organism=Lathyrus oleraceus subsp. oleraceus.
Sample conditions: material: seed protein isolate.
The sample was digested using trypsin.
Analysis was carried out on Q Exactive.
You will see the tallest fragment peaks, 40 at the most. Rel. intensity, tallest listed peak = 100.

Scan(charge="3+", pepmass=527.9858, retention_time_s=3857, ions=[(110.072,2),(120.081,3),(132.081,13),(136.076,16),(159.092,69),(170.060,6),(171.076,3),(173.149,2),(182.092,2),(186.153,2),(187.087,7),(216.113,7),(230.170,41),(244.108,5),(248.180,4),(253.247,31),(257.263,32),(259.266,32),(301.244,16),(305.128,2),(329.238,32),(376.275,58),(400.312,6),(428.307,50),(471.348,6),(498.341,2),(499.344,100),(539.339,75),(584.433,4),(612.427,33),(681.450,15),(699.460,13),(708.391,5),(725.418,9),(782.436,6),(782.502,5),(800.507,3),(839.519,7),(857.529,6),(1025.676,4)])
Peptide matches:
  (tmt)-VVALSTGWYK(tmt) | near certain
PTMs: a TMT 6/10/11-plex tag on the N-terminus and a TMT 6/10/11-plex tag on K10
Molecular formula: C70[13C]8H122N14[15N]2O18
Calculated mass: 1580.9332 Da
Explained intensity: 80%
Bonds covered: 9 of 9
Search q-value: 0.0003
Residues the ladder does not order: none
Marked peaks:
* 499.344 = b3
* 539.339 = y2
* 159.092 = imm. W
* 376.275 = y1
* 428.307 = b2
* 230.170 = tag ion
* 612.427 = b4
* 329.238 = b1
* 301.244 = a1
* 136.076 = imm. Y
* 681.450 = b5-H2O
* 699.460 = b5
* 725.418 = y3
* 216.113 = int. GW-CO
* 839.519 = b7-H2O
* 782.436 = y4
* 857.529 = b7
* 471.348 = a3
* 400.312 = a2
* 708.391 = y3-NH3
* 244.108 = int. GW
* 782.502 = b6-H2O
* 584.433 = a4
* 800.507 = b6